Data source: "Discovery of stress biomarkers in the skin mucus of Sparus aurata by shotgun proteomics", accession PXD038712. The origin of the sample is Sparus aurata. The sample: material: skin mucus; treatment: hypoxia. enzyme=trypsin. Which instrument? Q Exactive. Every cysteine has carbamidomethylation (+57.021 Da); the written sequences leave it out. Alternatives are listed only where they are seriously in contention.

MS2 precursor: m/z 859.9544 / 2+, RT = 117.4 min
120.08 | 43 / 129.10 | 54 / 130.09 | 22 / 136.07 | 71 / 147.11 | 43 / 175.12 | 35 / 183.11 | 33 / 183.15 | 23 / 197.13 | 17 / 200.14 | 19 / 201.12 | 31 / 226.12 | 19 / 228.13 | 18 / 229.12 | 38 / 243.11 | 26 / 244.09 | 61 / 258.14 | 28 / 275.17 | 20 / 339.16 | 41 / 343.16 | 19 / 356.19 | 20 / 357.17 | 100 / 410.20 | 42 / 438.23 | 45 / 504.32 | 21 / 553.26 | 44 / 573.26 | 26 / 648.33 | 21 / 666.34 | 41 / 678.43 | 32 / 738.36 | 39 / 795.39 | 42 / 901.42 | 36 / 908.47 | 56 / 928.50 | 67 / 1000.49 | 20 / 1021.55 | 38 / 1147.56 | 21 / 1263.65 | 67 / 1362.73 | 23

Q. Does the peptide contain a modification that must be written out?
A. Modifications to report: none.

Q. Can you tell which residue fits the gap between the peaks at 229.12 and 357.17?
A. The gap is 128.05, which matches glutamine (Q), residue mass 128.06.

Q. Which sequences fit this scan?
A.
1) IDQVNQLLELDYQK (99%)

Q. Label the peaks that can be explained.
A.
| m/z | ion |
|---|---|
| 357.17 | b3 |
| 136.07 | Imm-Y |
| 1263.65 | y10 |
| 244.09 | internal DQ |
| 908.47 | y7 |
| 129.10 | y1-H2O |
| 438.23 | y3 |
| 553.26 | y4 |
| 147.11 | y1 |
| 795.39 | y6 |
| 339.16 | b3-H2O |
| 666.34 | y5 |
| 1021.55 | y8 |
| 229.12 | b2 |
| 201.12 | a2 |
| 258.14 | y2-NH3 |
| 243.11 | internal NQ |
| 1362.73 | y11 |
| 130.09 | y1-NH3 |
| 648.33 | y5-H2O |
| 275.17 | y2 |
| 356.19 | internal NQL |
| 200.14 | internal QV-CO |
| 343.16 | internal DQV |
| 228.13 | internal QV |

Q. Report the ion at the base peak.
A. Identity of m/z 357.17: b3 - the first 3 residues (IDQ), charge 1+.

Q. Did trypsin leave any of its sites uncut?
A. No missed sites.

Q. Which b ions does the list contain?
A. b2 and b3.

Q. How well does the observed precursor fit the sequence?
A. Since the calculated m/z is 859.9516, the error works out to +3.2 ppm.